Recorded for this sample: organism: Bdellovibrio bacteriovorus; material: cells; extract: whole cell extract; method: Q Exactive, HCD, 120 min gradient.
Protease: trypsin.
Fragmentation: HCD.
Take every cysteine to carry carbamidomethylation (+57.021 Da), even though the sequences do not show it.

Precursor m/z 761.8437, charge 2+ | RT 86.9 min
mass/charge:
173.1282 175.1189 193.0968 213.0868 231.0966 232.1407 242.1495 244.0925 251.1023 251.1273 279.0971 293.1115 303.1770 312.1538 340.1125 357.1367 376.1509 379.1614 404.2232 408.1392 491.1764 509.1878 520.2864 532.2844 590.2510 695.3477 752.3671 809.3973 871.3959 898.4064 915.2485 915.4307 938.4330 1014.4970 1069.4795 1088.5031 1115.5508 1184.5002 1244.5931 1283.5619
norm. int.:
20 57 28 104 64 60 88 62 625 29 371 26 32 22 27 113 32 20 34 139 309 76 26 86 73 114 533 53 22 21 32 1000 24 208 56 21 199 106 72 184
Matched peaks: {"175.12": "y1", "232.14": "y2", "303.18": "y3", "404.22": "y4", "532.28": "y5", "695.35": "y6", "752.37": "y7", "915.43": "y8", "1014.50": "y9", "1115.55": "y10", "1244.59": "y11", "279.10": "b2", "408.14": "b3", "509.19": "b4", "898.41": "y8-NH3", "491.18": "b4-H2O", "590.25": "b5-H2O", "251.10": "a2", "213.09": "internal-ET-H2O", "231.10": "internal-ET", "293.11": "internal-YE"}
Candidates:
1) DYETVYGYQTAGR 99%
Chemical formula: C67H95N17O24
Error: -0.5 ppm
Explained intensity: 81%
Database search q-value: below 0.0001
Source protein: Vitamin B12 transporter BtuB (btuB, Q8X714)
Protein positions: 592-604
Observed mass: 1521.673 Da
Residues whose order the peaks leave open: D1-Y2